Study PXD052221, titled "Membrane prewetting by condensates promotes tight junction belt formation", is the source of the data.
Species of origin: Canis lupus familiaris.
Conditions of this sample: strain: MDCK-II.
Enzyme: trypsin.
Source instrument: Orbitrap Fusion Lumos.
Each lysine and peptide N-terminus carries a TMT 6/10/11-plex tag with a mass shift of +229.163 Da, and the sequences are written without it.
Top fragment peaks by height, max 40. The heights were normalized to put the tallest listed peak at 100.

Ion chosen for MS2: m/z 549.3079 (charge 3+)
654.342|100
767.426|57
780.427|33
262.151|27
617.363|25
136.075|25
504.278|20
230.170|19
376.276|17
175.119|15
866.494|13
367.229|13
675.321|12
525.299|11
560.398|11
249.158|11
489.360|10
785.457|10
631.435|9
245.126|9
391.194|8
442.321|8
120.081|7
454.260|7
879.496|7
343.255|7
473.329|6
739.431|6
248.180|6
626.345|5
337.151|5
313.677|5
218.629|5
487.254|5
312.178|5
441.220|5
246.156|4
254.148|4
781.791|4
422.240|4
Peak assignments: 175.119 = y1, 262.151 = y2, 391.194 = y3, 504.278 = y4, 617.363 = y5, 780.427 = y6, 879.496 = y7, 367.229 = b1, 454.260 = b2, 525.299 = b3, 654.342 = b4, 767.426 = b5, 866.494 = b6, 245.126 = y2-NH3, 487.254 = y4-NH3, 218.629 = b2-H2O++, 254.148 = b3-H2O++, 626.345 = a4, 739.431 = a5, 136.075 = immonium Y, 230.170 = tag ion
What it could be:
* HSAELVYILESR (prob. 0.99)
PTMs: only the fixed ones
Calculated monoisotopic mass: 1644.9038 Da
Precursor mass error: -1.2 ppm
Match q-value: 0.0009
Source protein: Myotubularin-related protein 10 (MTMR10, A0A8C0T5R0)
Protein's organism: Canis lupus
Neutral mass: 1644.902 Da
Order not shown by the fragments: none